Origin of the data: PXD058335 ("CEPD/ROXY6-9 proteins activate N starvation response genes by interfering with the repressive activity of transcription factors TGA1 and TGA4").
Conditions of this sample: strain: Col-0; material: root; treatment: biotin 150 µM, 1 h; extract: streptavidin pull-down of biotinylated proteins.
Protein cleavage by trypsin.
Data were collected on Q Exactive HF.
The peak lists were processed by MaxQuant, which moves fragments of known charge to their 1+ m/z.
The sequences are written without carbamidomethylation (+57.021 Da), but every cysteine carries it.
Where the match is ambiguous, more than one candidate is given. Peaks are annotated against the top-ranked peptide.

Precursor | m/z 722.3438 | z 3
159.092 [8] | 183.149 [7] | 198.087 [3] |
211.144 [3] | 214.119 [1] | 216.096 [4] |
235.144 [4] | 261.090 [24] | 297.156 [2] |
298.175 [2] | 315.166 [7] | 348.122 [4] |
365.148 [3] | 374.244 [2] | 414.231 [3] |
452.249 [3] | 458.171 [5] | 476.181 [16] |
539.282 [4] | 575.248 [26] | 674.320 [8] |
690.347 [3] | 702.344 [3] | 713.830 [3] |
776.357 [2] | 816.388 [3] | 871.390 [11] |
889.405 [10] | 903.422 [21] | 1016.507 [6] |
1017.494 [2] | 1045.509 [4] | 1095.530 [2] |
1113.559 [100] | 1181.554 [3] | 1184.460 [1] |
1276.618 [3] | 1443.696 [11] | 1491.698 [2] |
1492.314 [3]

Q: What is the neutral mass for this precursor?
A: Mass (neutral) 2164.010 Da, computed as (m/z − 1.00728) × 3.

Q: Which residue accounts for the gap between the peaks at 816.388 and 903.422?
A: Measured gap 87.034 versus residue mass 87.032: a match to serine (S).

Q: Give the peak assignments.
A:
452.25 y_4
539.28 y_5
702.34 y_6
816.39 y_7
903.42 y_8
1016.51 y_9
1113.56 y_10
1276.62 y_11
1491.70 y_13
261.09 b_2
348.12 b_3
476.18 b_4
575.25 b_5
674.32 b_6
889.41 b_8
1017.49 y_18-H2O^2
458.17 b_4-H2O
871.39 b_8-H2O
183.15 int(PL-CO)
198.09 int(SQ-H2O)
211.14 int(PL)
214.12 int(VN)
216.10 int(SQ)
297.16 int(SQV-H2O)
298.18 int(PLS)
315.17 int(SQV)
365.15 int(SNY)
414.23 int(SQVV)

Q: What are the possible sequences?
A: [Acetyl]-AM[Oxidation]SQVVNTYPLSNYSFGTK (99%)

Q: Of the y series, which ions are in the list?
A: y4, y5, y6, y7, y8, y9, y10, y11 and y13.